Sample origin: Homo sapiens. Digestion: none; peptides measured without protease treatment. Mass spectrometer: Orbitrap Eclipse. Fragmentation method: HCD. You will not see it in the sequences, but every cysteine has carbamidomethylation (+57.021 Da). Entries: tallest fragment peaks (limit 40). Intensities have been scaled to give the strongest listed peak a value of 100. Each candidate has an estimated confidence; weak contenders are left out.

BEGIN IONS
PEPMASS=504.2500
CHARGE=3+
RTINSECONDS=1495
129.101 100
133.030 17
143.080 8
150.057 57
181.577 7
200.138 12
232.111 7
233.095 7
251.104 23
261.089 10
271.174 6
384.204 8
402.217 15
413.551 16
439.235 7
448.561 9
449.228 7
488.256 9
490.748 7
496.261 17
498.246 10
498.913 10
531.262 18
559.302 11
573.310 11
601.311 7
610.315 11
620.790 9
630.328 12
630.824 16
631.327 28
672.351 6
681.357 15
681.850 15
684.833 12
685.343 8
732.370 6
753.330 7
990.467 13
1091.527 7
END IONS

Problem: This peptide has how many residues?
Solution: Peptide length = 13 residues.

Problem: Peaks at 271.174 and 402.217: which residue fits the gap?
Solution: gap=131.043; residue=methionine (M); residue mass=131.040

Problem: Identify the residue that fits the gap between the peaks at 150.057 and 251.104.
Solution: Peak-to-peak difference 101.047; matches threonine (T), residue mass 101.048.

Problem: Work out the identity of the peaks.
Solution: 150.057 -> y1 +M | 251.104 -> y2 +T | 753.330 -> y6 | 490.748 -> y8++ +VK | 620.790 -> y10++ +ME | 684.833 -> y11++ +K | 143.080 -> b2 +AA | 271.174 -> b3 +K | 402.217 -> b4 +M | 531.262 -> b5 +E | 630.328 -> b6 +V | 573.310 -> b10++ | 630.824 -> b11++ +D | 681.357 -> b12++ +T | 233.095 -> y2-H2O | 1091.527 -> y9-H2O | 384.204 -> b4-H2O | 672.351 -> b12-H2O++ | 498.246 -> p-H2O+++ | 200.138 -> internal AK | 261.089 -> internal ME | 488.256 -> internal KMEV

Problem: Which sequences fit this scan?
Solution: AAKMEVKKCVDTM
Confidence in the match: 99%
Other possibilities: nothing close

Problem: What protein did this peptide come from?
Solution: Secretoglobin family 1D member 1 (SCGB1D1, O95968), residues 57 to 69.

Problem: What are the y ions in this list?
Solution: y1, y2, y6, y8, y10 and y11.

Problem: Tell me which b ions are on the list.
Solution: b2, b3, b4, b5, b6, b10, b11 and b12.

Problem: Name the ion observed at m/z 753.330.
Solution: Peak m/z 753.330 -> y6: the last 6 residues (KCVDTM), charge 1+.